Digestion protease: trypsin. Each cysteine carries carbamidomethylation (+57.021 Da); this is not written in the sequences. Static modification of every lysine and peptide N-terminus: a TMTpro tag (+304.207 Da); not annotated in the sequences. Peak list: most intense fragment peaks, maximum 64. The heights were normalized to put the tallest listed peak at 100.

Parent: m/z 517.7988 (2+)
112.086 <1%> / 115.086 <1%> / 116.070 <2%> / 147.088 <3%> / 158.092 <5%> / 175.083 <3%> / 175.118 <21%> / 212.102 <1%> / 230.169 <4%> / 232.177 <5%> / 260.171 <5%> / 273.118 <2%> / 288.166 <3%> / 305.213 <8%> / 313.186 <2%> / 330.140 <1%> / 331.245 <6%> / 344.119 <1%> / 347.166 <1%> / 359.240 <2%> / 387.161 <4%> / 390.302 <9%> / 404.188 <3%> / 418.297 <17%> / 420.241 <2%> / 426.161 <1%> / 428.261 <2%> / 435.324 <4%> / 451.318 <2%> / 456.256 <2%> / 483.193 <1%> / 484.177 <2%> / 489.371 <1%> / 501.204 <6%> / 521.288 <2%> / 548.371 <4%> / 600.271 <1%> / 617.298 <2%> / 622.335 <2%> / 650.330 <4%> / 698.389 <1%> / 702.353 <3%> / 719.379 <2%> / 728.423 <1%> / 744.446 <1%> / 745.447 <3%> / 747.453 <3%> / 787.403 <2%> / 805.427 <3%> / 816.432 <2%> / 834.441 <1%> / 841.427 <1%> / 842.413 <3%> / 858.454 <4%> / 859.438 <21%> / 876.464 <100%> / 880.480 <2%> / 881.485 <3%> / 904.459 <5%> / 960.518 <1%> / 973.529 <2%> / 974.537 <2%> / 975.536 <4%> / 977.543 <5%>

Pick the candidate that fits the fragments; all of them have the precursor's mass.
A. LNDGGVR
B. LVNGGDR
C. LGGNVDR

Option B.

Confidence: 0.98
Ions assigned: imm R-NH3 at 112.086, y1-NH3 at 158.092, y1 at 175.118, y2-NH3 at 273.118, tag ion at 305.213, y3-NH3 at 330.140, int NGGD at 344.119, y3 at 347.166, y4-NH3 at 387.161, a1 at 390.302, y4 at 404.188, b1 at 418.297, a2 at 489.371, y5-NH3 at 501.204, y6-NH3 at 600.271, y6 at 617.298, b5-NH3 at 728.423, b5 at 745.447